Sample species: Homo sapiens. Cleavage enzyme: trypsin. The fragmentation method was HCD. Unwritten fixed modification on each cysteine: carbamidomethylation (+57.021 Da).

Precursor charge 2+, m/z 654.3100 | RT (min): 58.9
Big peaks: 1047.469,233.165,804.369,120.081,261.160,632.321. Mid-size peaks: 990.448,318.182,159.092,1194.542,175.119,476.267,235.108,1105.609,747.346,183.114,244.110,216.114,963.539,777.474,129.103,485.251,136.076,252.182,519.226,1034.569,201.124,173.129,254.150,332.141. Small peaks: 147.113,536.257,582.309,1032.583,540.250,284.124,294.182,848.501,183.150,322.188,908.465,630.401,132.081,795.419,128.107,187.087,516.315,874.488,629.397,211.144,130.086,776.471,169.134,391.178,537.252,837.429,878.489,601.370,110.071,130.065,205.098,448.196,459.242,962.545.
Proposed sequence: IFGWGDFYFR
Probability correct: 0.90
PTMs: none
Molecular formula: C67H82N14O14
Calculated mass: 1306.6135 Da
Intensity explained: 70%
Bonds covered: 9 of 9
Protein match: Neurexophilin-4 (NXPH4, O95158)
Location: 105-114
Precursor neutral mass: 1306.605 Da
Order not fixed by the main ion series: none
Explained peaks: 120.08 imm F | 136.08 imm Y | 159.09 imm W | 175.12 y1 | 205.10 internal FG | 216.11 internal GW-CO | 233.17 a2 | 244.11 internal GW | 261.16 b2 | 318.18 b3 | 322.19 y2 | 391.18 internal FGW | 448.20 internal FGWG | 485.25 y3 | 632.32 y4 | 747.35 y5 | 804.37 y6 | 990.45 y7 | 1047.47 y8 | 1194.54 y9